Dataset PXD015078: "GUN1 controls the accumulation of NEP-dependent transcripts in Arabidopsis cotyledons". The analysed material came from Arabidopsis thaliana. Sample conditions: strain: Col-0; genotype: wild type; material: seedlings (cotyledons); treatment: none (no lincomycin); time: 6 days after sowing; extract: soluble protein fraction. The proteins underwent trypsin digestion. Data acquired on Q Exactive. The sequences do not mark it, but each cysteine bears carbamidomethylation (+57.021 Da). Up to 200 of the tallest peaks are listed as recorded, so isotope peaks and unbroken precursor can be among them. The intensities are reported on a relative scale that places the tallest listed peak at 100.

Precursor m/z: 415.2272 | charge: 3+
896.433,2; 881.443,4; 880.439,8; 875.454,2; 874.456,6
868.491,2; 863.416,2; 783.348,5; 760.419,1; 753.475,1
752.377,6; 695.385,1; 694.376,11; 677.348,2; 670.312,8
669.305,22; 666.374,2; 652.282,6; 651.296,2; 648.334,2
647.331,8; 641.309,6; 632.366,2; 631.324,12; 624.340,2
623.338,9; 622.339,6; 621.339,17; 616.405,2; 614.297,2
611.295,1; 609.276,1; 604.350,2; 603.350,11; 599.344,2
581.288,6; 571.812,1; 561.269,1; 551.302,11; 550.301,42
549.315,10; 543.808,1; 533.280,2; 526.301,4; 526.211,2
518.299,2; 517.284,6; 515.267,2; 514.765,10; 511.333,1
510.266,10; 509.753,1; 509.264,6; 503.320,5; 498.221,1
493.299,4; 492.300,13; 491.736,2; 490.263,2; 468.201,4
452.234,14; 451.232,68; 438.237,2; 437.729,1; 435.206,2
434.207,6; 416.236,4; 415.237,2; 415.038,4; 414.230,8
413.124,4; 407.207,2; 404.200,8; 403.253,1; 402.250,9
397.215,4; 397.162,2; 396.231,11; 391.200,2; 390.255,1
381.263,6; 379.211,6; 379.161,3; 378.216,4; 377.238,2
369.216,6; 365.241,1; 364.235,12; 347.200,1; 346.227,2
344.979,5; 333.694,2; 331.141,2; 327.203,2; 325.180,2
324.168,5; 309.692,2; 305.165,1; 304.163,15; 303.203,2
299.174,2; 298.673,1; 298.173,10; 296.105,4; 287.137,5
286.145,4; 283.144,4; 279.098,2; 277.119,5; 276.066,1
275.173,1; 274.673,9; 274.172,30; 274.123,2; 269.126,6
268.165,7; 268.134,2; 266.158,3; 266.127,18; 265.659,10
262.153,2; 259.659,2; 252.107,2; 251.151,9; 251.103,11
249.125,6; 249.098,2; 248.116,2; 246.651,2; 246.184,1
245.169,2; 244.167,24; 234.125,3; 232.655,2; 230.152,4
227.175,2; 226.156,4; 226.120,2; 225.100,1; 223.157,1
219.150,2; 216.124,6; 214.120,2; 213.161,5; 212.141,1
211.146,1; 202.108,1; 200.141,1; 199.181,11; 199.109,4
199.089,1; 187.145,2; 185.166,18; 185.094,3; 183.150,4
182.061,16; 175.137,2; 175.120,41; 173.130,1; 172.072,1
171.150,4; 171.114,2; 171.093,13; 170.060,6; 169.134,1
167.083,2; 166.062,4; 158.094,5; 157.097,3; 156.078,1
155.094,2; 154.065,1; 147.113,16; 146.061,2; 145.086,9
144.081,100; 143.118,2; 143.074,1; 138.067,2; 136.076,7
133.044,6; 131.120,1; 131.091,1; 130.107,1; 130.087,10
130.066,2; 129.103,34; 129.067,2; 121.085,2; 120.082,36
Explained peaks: 175.120 y1; 304.163 y2; 451.232 y3; 226.120 y3(2+); 550.301 y4; 621.339 y5; 752.377 y6; 880.439 y7; 227.175 b2; 364.235 b3; 492.300 b4; 246.651 b4(2+); 623.338 b5; 694.376 b6; 158.094 y1-NH3; 287.137 y2-NH3; 434.207 y3-NH3; 533.280 y4-NH3; 863.416 y7-NH3; 346.227 b3-H2O; 677.348 b6-NH3; 199.181 a2; 666.374 a6; 622.339 precursor(2+); 379.211 internal-IHQ; 468.201 internal-HQMA; 120.082 imm(F); 121.085 imm(F) 13C; 305.165 y2 13C; 365.241 b3 13C; 435.206 y3-NH3 13C; 452.234 y3 13C; 493.299 b4 13C; 551.302 y4 13C; 624.340 b5 13C; 695.385 b6 13C; 881.443 y7 13C
ID: LIHQMAVFER
Chance of being right: 0.99
Mods: none
Chemical formula: C56H90N16O14S
Explained intensity: 32%
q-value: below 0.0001
Stretches of unproven order: none